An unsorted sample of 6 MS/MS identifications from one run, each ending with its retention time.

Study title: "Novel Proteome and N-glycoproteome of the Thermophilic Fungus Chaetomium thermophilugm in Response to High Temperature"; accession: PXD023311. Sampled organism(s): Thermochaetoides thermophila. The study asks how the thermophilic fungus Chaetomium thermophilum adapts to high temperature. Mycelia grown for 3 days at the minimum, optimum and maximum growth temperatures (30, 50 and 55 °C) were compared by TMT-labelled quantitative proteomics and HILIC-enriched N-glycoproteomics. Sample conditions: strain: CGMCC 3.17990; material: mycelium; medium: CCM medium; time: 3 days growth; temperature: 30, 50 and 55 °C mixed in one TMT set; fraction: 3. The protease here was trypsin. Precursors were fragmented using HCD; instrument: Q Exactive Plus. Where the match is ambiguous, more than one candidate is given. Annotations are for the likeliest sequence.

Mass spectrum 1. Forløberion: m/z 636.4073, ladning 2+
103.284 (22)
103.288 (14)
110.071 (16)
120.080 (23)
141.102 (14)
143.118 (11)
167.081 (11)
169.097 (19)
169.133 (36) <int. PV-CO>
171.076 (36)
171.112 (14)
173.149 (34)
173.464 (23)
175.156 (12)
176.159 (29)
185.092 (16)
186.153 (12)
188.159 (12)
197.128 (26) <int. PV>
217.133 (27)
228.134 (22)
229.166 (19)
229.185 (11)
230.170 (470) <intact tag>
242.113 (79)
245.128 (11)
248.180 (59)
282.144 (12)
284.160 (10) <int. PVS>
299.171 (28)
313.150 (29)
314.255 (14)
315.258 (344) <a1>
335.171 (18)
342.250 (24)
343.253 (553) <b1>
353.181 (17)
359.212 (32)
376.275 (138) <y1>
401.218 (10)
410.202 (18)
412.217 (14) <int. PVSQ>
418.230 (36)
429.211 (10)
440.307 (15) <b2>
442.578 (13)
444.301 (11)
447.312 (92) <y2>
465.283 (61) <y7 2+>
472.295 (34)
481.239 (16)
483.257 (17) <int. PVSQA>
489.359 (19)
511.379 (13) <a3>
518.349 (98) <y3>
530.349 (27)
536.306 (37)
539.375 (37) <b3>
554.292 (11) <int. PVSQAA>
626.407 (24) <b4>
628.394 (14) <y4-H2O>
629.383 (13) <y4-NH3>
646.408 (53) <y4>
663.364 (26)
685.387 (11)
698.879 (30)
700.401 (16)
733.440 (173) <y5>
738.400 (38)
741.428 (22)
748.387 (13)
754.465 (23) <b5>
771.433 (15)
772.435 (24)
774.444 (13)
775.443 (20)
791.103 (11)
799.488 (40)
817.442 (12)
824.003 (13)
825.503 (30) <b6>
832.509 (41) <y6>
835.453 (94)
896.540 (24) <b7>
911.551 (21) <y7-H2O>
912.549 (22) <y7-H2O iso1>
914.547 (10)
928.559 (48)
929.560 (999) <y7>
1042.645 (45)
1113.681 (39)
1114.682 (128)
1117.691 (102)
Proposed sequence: [TMT6plex]-IPVSQAAK[TMT6plex]
Probability: 99%
Runners-up: nothing close
Eluted at 15.3 min

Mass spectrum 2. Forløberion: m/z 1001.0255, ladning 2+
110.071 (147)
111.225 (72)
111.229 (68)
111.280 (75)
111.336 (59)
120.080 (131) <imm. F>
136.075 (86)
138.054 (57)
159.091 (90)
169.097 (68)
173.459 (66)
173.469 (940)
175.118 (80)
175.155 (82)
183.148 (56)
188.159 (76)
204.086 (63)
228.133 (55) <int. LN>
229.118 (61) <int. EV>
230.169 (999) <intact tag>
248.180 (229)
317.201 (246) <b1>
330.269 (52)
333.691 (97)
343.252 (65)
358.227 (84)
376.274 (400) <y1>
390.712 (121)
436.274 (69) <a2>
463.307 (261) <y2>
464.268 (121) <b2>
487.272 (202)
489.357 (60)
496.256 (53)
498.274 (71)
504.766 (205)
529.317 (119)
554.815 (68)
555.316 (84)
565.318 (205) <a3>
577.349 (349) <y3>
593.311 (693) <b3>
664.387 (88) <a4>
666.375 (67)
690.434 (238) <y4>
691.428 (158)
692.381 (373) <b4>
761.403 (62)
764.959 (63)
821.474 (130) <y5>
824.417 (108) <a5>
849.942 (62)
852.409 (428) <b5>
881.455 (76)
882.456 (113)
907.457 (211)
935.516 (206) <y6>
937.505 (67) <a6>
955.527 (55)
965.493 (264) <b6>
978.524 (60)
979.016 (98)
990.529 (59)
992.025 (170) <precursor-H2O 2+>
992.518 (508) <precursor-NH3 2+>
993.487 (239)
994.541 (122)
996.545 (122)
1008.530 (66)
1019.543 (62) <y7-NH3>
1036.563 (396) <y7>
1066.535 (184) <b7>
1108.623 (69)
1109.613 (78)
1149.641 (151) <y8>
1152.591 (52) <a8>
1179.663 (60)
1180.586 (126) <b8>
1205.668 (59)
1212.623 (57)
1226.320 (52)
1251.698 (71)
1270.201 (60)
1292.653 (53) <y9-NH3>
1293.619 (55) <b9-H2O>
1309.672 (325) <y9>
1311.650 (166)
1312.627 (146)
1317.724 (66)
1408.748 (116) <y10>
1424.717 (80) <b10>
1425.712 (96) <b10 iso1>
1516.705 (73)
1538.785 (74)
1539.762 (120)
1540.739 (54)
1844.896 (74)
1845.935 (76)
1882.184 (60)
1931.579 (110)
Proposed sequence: [TMT6plex]-SFEVC[Carbamidomethyl]ITNMLNSK[TMT6plex]
Probability: 99%
Runners-up: nothing close
Eluted at 33.0 min

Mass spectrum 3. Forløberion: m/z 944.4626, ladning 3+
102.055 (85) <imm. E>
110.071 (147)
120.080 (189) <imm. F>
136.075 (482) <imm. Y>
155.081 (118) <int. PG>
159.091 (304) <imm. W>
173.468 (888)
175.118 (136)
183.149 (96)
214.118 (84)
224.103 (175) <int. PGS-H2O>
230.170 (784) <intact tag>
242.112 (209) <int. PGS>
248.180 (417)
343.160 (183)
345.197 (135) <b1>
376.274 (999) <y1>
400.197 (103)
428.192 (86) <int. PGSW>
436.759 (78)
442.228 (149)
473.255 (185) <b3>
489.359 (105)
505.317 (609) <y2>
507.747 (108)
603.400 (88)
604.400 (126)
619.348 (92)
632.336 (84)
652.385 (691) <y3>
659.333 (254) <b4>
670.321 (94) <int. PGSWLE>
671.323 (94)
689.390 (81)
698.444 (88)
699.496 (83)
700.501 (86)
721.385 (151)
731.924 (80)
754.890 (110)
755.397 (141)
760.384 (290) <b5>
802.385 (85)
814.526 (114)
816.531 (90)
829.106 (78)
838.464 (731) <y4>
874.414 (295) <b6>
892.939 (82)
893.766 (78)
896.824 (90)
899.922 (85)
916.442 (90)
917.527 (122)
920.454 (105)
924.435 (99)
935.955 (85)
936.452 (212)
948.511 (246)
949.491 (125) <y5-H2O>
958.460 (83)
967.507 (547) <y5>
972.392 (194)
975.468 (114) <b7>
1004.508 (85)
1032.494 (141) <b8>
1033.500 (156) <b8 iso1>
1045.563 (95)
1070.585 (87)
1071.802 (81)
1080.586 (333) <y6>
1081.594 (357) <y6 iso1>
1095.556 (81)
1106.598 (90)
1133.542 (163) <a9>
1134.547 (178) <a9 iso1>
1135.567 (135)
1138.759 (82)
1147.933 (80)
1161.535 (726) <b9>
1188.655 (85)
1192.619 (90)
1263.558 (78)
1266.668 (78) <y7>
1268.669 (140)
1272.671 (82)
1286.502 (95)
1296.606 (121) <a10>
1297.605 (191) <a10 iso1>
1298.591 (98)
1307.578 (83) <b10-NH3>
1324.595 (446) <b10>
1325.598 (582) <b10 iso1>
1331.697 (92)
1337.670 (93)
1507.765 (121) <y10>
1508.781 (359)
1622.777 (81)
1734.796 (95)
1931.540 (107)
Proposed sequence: [TMT6plex]-DAGWTNTGEYPGSWLEWFEK[TMT6plex]
Probability: 99%
Runners-up: nothing close
Eluted at 36.0 min

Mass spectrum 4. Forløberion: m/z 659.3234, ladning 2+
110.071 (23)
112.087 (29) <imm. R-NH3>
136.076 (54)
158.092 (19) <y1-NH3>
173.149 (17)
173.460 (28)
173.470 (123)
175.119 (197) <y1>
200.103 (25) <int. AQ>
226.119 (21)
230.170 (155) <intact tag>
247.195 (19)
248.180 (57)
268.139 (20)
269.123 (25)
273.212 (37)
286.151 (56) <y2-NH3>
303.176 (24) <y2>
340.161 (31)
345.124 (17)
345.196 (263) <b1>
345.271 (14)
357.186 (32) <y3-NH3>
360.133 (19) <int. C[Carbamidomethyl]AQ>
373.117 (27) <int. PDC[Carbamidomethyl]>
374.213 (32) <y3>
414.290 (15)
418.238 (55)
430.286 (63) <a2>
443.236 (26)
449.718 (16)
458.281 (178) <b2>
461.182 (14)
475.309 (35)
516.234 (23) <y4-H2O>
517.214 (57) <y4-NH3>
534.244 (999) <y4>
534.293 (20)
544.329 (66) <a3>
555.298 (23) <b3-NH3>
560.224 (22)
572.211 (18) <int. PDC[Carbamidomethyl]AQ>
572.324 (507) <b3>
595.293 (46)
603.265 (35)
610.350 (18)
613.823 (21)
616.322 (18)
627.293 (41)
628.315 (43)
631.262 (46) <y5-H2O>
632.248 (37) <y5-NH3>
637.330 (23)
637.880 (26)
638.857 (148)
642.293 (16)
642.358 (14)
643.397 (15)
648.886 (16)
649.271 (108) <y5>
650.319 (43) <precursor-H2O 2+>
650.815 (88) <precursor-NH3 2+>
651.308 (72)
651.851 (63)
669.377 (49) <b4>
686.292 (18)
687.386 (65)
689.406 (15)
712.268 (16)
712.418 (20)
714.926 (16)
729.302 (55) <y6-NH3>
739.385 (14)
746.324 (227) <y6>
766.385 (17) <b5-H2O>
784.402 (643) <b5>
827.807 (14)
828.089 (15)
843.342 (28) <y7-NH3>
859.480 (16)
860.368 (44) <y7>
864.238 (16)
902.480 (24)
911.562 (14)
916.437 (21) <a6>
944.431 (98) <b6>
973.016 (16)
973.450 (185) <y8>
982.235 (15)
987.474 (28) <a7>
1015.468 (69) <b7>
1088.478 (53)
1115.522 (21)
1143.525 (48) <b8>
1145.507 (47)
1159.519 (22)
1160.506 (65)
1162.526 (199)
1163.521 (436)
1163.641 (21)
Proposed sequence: [TMT6plex]-DLNPDC[Carbamidomethyl]AQR
Probability: 99%
Runners-up: nothing close
Eluted at 10.2 min

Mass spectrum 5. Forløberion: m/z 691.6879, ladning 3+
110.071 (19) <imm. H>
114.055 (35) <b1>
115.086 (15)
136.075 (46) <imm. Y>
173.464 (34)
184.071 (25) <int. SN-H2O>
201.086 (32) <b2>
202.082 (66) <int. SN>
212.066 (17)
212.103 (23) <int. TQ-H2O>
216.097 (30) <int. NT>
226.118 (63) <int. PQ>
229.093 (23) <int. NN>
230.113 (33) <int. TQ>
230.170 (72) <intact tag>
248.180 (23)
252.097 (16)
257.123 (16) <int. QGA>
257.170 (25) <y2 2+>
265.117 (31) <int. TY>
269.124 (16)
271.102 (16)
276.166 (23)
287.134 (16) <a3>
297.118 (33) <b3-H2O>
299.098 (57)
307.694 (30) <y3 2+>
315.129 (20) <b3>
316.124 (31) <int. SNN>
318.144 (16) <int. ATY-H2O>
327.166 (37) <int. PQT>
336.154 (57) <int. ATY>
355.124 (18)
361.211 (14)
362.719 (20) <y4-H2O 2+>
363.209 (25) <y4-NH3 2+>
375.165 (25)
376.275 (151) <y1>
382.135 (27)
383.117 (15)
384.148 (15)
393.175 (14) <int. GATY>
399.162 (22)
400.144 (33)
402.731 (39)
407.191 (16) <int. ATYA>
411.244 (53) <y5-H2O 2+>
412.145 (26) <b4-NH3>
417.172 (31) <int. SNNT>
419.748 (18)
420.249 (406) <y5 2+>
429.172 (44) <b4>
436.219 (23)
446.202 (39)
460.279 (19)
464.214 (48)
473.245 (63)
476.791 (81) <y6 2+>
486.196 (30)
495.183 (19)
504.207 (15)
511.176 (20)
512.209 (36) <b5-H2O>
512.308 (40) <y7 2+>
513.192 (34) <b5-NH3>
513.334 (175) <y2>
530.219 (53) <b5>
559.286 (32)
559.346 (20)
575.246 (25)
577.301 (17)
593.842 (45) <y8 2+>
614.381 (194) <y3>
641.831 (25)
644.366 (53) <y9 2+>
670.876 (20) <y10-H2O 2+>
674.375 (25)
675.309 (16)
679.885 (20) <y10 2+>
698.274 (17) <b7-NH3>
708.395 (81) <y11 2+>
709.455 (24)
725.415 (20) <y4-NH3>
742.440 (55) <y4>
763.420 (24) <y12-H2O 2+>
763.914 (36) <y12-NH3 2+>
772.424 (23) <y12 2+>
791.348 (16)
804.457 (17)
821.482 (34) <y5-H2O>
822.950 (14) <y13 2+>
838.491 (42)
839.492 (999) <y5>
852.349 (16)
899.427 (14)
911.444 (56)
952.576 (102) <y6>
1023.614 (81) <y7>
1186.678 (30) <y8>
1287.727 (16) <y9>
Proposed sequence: [Acetyl]-ASNNTQGATYALPQTHK[TMT6plex]
Probability: 99%
Runners-up: nothing close
Eluted at 15.5 min

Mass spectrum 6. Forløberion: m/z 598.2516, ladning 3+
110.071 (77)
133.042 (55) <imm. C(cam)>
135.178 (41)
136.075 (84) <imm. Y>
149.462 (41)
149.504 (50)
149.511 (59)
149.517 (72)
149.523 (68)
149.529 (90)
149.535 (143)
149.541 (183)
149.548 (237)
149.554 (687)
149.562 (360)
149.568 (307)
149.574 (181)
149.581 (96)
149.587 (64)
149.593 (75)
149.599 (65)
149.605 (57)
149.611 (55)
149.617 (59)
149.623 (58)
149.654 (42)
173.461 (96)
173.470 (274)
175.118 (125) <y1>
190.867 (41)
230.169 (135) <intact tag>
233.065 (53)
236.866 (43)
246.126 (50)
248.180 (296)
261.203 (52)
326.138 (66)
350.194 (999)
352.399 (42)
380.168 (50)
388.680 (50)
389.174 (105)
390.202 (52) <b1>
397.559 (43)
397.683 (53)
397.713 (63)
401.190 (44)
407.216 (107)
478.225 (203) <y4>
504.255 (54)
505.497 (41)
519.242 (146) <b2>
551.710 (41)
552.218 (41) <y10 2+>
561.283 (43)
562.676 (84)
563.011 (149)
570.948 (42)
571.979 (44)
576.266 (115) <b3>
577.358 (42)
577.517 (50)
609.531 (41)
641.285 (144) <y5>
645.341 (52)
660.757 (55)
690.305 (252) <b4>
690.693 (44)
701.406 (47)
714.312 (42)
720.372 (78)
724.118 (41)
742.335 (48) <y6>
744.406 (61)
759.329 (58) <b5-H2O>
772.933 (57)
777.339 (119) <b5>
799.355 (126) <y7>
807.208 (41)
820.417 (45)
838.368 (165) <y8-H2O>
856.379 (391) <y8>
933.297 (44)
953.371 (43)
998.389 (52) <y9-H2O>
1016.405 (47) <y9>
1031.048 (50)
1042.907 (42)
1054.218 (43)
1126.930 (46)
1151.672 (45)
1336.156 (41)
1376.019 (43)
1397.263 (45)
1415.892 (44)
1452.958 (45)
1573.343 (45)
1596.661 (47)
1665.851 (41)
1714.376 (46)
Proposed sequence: [TMT6plex]-C[Carbamidomethyl]EGNSC[Carbamidomethyl]GGTYSSER
Probability: 99%
Runners-up: nothing close
Eluted at 7.9 min